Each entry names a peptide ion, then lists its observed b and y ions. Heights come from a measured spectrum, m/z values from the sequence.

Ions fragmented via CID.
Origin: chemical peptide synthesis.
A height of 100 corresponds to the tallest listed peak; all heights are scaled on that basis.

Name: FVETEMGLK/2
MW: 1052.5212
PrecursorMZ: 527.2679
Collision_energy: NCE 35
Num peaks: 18
224.633 1 y4^2+
247.144 25 b2
260.197 1 y2
289.154 1 y5^2+
317.218 3 y3
376.187 6 b3
404.199 1 y7^2+
448.259 4 y4
453.734 1 y8^2+
477.234 2 b4
577.301 4 y5
606.277 2 b5
678.349 18 y6
737.317 1 b6
794.339 1 b7
807.392 100 y7
906.460 3 y8
907.423 4 b8

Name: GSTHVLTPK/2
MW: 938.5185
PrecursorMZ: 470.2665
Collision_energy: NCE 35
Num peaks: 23
145.061 2 b2
147.113 24 y1
192.087 1 b4^2+
244.166 78 y2
246.108 3 b3
279.186 1 y5^2+
298.164 4 b6^2+
345.213 77 y3
347.716 67 y6^2+
348.687 31 b7^2+
383.167 35 b4
397.214 15 b8^2+
398.240 79 y7^2+
441.756 61 y8^2+
458.297 73 y4
482.236 39 b5
557.366 50 y5
595.320 63 b6
694.425 31 y6
696.367 100 b7
793.420 25 b8
795.472 9 y7
882.504 1 y8

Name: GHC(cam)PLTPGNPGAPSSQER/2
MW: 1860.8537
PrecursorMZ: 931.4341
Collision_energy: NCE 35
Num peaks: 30
355.118 14 b3
467.714 1 b9^2+
516.240 1 b10^2+
521.749 3 y10^2+
550.260 1 y11^2+
565.255 5 b5
580.269 1 b12^2+
598.786 2 y12^2+
666.303 24 b6
703.337 24 y6
754.379 4 y15^2+
763.356 1 b7
774.374 4 y7
820.377 1 b8
831.396 1 y8
834.394 25 y16^2+
844.378 1 b17^2+
902.923 4 y17^2+
934.420 1 b9
1042.491 4 y10
1088.494 3 b11
1099.513 4 y11
1159.531 20 b12
1196.565 100 y12
1297.613 15 y13
1343.616 1 b14
1410.697 2 y14
1507.750 52 y15
1667.781 8 y16
1687.749 2 b17

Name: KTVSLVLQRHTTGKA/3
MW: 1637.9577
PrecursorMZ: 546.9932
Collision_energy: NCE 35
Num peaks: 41
165.113 1 b3^2+
218.150 1 y2
230.150 1 b2
239.137 1 y5^2+
265.171 1 b5^2+
275.171 1 y3
307.666 1 y6^2+
329.218 1 b3
371.247 1 b7^2+
376.219 4 y4
385.717 1 y7^2+
416.250 1 b4
435.276 1 b8^2+
449.746 1 y8^2+
477.267 2 y5
506.288 4 y9^2+
513.327 2 b9^2+
529.334 6 b5
555.823 1 y10^2+
581.856 2 b10^2+
612.365 2 y11^2+
614.326 2 y6
628.403 2 b6
632.380 2 b11^2+
655.881 7 y12^2+
682.904 2 b12^2+
705.415 17 y13^2+
711.415 13 b13^2+
741.487 1 b7
755.939 100 y14^2+
770.427 2 y7
775.462 5 b14^2+
869.545 1 b8
898.485 1 y8
1011.569 1 y9
1025.647 1 b9
1110.638 1 y10
1162.705 1 b10
1223.722 1 y11
1310.754 1 y12
1364.801 1 b12

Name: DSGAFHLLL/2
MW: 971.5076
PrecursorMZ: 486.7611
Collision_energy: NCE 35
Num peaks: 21
203.066 10 b2
245.186 7 y2
248.168 1 y4^2+
260.088 8 b3
308.130 1 b6^2+
331.125 15 b4
357.221 1 y6^2+
358.270 3 y3
364.672 2 b7^2+
385.732 8 y7^2+
421.214 71 b8^2+
429.248 4 y8^2+
478.193 26 b5
495.329 5 y4
615.252 6 b6
642.397 32 y5
713.434 6 y6
728.336 13 b7
770.456 35 y7
841.420 100 b8
857.488 1 y8

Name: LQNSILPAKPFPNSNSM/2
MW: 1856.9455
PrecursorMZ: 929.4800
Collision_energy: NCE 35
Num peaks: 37
351.133 1 y3
356.193 1 b3
438.165 1 y4
443.225 2 b4
483.293 1 b9^2+
511.242 2 y9^2+
546.761 1 y10^2+
552.208 5 y5
556.309 6 b5
595.287 1 y11^2+
605.353 1 b11^2+
649.261 16 y6
669.393 12 b6
708.371 1 y13^2+
710.901 1 b13^2+
754.417 1 b14^2+
766.446 1 b7
796.329 1 y7
808.909 2 y15^2+
811.438 4 b15^2+
837.483 6 b8
854.954 7 b16^2+
872.938 1 y16^2+
893.382 12 y8
965.578 3 b9
1021.477 8 y9
1062.631 1 b10
1092.514 2 y10
1189.567 100 y11
1209.699 19 b11
1302.651 33 y12
1306.752 1 b12
1415.735 2 y13
1420.795 2 b13
1502.767 2 y14
1507.827 1 b14
1616.810 2 y15